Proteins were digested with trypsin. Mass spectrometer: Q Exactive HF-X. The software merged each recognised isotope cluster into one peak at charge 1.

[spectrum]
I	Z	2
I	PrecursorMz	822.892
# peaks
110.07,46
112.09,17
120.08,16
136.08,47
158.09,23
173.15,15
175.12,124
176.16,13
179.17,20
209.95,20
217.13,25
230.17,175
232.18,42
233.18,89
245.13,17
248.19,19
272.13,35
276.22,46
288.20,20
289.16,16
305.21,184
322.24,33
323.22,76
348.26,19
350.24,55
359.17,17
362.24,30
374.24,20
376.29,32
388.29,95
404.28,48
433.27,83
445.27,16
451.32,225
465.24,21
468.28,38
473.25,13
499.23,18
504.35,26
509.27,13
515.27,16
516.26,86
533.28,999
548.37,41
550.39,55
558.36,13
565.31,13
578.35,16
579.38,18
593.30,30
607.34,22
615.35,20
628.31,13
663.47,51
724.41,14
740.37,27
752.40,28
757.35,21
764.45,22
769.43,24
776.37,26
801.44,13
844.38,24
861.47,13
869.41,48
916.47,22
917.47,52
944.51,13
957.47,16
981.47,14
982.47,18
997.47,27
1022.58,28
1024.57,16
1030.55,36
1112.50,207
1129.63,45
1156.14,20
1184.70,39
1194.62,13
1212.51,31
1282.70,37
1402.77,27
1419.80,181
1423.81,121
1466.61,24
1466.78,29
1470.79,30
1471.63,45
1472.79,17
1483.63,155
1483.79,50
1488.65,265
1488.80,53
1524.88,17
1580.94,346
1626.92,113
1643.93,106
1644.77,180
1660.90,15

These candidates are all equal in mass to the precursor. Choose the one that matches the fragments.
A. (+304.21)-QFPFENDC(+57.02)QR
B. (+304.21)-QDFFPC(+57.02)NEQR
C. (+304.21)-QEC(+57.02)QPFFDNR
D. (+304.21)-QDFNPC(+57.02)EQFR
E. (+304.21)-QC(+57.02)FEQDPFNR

Candidate E.

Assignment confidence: 99%
Matched peaks: 112.09 [immonium R-17] | 120.08 [immonium F] | 158.09 [y1-17] | 175.12 [y1] | 272.13 [y2-17] | 289.16 [y2] | 305.21 [cleaved tag] | 359.17 [internal PFN] | 433.27 [b1] | 515.27 [y4-18] | 516.26 [y4-17] | 533.28 [y4] | 565.31 [a2] | 593.30 [b2] | 740.37 [b3] | 776.37 [y6] | 869.41 [b4] | 997.47 [b5] | 1112.50 [b6] | 1212.51 [y9] | 1644.77 [parent]